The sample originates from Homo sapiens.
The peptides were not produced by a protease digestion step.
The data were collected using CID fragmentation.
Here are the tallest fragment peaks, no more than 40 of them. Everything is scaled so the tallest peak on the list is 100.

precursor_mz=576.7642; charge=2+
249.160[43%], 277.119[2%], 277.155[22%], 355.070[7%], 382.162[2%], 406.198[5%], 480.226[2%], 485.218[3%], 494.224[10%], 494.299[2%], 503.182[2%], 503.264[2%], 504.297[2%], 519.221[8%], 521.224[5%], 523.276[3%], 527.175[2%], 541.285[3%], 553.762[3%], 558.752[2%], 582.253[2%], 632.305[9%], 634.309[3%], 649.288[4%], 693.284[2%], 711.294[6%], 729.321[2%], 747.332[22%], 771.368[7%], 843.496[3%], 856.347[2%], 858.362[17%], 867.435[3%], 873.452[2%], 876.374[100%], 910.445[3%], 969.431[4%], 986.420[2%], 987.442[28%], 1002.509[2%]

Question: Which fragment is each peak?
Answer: 382.162 = y3+, 519.221 = y4+, 632.305 = y5+, 747.332 = y6+, 876.374 = y7+, 277.155 = b2+, 406.198 = b3+, 521.224 = b4+, 634.309 = b5+, 771.368 = b6+, 987.442 = b8+, 494.224 = b8++, 277.119 = y2-H2O+, 729.321 = y6-H2O+, 858.362 = y7-H2O+, 969.431 = b8-H2O+, 485.218 = b8-H2O++, 249.160 = a2+

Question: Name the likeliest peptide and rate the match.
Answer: YLEDLHSEF [very high, 99%]

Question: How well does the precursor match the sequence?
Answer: The m/z should be 576.7640 in theory, so the error is +0.3 ppm.

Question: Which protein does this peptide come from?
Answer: Vesicle-trafficking protein SEC22b (SEC22B, O75396), residues 87 to 95.